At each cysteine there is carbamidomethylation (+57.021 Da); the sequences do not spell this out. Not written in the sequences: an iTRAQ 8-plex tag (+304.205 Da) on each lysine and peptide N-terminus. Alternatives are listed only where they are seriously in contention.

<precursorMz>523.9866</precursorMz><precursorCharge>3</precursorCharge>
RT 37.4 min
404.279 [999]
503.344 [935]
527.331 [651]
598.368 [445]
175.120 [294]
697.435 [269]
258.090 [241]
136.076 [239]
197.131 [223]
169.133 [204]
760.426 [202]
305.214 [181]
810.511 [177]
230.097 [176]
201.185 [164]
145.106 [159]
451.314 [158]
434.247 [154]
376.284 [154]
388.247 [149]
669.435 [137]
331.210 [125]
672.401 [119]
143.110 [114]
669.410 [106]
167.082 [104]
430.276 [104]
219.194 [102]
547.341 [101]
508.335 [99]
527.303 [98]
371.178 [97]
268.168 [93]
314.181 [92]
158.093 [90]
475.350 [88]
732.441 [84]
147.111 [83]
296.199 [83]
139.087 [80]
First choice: VVPCLVAPVVGR, 99%
Mods: only the fixed ones
Error: +0.0 ppm
Share of listed intensity explained: 65%
Backbone bonds with an ion: 9 of 11
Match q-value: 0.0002
Protein match: Calponin-homology (CH) domain-containing protein (FLNB, A0ABI7YC43)
Taxon: Felis catus
Precursor neutral mass: 1568.938 Da
Ions assigned: y1 175.12; y3 331.21; y4 430.28; y5 527.33; y6 598.37; y7 697.44; y8 810.51; b1 404.28; b2 503.34; b4 760.43; y1-17 158.09; y3-17 314.18; a1 376.28; a2 475.35; a4 732.44; internal PC-28 230.10; internal PC 258.09; tag ion 305.21

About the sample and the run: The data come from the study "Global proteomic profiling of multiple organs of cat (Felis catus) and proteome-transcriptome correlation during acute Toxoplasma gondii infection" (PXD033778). This one is from Felis catus. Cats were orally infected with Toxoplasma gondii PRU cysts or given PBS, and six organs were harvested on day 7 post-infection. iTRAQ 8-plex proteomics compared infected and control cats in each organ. Conditions of this sample: time: 7 days post-infection. Proteolysis was carried out with trypsin. Instrument | TripleTOF 5600.